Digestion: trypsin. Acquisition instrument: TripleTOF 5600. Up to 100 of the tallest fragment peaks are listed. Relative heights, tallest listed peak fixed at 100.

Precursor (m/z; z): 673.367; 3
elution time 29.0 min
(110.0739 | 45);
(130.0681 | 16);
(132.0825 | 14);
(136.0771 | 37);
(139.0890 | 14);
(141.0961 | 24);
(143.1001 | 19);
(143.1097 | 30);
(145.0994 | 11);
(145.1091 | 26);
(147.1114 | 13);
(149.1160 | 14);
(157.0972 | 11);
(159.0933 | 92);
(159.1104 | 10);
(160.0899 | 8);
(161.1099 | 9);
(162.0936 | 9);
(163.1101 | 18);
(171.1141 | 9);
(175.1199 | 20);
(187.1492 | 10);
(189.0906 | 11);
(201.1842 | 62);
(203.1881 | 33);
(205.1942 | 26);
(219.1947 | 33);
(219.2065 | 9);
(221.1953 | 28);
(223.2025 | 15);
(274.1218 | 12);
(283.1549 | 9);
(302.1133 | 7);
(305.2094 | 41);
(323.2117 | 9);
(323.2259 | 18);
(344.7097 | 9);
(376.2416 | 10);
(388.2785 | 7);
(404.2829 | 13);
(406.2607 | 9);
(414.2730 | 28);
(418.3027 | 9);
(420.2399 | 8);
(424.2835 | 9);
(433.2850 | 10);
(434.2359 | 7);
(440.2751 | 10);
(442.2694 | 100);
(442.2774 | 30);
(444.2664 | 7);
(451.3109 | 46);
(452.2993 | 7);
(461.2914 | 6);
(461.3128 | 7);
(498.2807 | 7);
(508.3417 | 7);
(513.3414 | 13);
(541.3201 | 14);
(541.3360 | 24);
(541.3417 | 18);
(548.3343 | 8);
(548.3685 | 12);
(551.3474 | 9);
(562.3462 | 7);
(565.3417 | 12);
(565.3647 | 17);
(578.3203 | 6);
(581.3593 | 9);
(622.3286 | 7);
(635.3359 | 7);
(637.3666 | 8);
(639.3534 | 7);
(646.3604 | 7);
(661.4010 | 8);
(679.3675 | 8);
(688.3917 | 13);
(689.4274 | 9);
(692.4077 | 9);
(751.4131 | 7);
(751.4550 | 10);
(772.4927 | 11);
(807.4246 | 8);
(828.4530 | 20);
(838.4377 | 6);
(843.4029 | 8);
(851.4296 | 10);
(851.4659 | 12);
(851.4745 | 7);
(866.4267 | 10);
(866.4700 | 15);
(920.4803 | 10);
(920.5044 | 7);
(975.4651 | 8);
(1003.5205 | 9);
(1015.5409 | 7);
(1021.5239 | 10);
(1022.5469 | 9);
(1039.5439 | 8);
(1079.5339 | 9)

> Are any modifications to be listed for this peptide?
Yes. What should be reported: an iTRAQ 8-plex tag on the N-terminus and an iTRAQ 8-plex tag on K11.

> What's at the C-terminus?
Residue: lysine (K).

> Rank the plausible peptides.
[iTRAQ8plex]-HVFYSTIDWNK[iTRAQ8plex]
Match confidence: 0.99

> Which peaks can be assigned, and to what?
immonium H 110.0739 | immonium Y 136.0771 | immonium W 159.0933 | b3^2 344.7097 | a1 414.2730 | b1 442.2694 | y1 451.3109 | a2 513.3414 | b2 541.3417 | y2-17 548.3343 | y2 565.3647 | y3 751.4550 | b4 851.4745 | y4 866.4700 | b5-18 920.5044 | b6-18 1021.5239 | b6 1039.5439